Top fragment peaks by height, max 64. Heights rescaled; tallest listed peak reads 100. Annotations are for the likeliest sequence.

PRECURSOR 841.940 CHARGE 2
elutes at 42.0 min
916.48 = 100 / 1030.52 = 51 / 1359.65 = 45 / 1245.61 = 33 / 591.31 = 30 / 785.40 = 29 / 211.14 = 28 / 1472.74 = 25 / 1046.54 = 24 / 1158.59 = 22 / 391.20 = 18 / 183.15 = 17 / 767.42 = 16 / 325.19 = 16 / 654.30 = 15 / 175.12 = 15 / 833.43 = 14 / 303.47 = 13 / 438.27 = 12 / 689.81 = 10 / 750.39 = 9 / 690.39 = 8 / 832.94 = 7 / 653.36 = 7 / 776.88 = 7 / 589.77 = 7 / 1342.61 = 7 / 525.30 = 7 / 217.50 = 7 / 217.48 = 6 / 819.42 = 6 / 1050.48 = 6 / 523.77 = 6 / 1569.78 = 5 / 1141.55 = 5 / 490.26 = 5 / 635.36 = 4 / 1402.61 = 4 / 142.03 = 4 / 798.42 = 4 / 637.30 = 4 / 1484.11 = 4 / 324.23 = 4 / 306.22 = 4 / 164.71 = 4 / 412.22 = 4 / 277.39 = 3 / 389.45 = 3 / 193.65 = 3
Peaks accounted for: y1 +R 175.12, y3 +TD 391.20, y4 +V 490.26, y5 +T 591.31, y6 +V 690.39, y7 +E 819.42, y8 +P 916.48, y9 +N 1030.52, y10 +Q 1158.59, y11 +S 1245.61, y12 +N 1359.65, y13 +L 1472.74, y14 +P 1569.78, y14++ 785.40, b2 +LP 211.14, b3 +L 324.23, b4 +N 438.27, b5 +S 525.30, b6 +Q 653.36, b7 +N 767.42, y10-NH3 1141.55, y12-NH3 1342.61, y14-NH3++ 776.88, b3-H2O 306.22, b6-H2O 635.36, b7-NH3 750.39, a2 183.15, precursor-H2O++ 832.94, precursor-NH3++ 833.43, PLN internal 325.19, PLNS internal 412.22
Sequence: LPLNSQNPEVTVTDR - very strong, 99%
Mods: none; Intensity explained: 81%; Cleavages seen: 13 of 14; Precursor neutral mass: 1681.865 Da

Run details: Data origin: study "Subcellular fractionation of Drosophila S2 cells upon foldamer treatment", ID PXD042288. Organism: Drosophila melanogaster. The study examines how synthetic foldamers that mimic double-stranded DNA affect the chromatin-bound proteome, with a focus on interference with the origin recognition complex. Drosophila cells were grown with 10 µM foldamer or without foldamer for 48 h, then separated into subcellular fractions for proteomic comparison. Conditions of this sample: material: cultured cells; medium: Schneider's Drosophila medium; time: 48 h. The digestion used trypsin. The instrument was Q Exactive HF, and the fragmentation method was HCD.